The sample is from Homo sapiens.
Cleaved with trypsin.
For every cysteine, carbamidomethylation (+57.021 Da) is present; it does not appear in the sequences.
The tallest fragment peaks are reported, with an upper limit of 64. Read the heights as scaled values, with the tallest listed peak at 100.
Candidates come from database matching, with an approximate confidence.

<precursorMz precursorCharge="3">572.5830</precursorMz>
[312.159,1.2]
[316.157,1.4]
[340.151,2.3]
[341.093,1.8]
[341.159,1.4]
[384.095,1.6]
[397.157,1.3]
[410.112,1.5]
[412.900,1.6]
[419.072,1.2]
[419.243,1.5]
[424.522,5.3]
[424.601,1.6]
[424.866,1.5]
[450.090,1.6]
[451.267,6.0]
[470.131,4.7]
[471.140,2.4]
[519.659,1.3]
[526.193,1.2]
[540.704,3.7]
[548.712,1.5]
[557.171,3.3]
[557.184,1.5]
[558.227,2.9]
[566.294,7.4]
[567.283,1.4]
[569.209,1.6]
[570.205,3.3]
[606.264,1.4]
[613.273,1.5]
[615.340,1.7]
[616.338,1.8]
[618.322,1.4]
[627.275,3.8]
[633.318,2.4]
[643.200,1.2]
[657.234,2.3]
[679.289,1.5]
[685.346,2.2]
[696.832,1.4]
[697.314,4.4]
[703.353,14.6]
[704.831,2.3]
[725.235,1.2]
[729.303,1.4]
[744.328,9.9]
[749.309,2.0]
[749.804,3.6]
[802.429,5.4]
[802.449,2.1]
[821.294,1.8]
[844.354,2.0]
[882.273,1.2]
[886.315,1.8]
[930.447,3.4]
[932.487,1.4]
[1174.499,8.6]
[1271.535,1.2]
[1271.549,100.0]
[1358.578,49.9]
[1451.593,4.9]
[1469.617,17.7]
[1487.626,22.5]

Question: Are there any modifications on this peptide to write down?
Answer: Yes, the peptide bears phosphorylation on Y6.

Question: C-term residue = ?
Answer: Arginine, symbol R.

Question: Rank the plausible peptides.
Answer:
1) EVESPY[+79.9663]EVHDYIR: 0.99

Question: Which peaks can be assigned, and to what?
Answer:
340.151  b3-H2O
341.093  PY[+79.9663] internal
451.267  y3
470.131  PY[+79.9663]E internal
566.294  y4
627.275  y9-H2O 2+
685.346  y5-H2O
703.353  y5
802.429  y6
821.294  PY[+79.9663]EVHD internal
1174.499  y8
1271.549  y9
1358.578  y10
1469.617  y11-H2O
1487.626  y11

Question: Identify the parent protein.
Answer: GRB10-interacting GYF protein 2 (GIGYF2, Q6Y7W6), residues 1163 to 1175.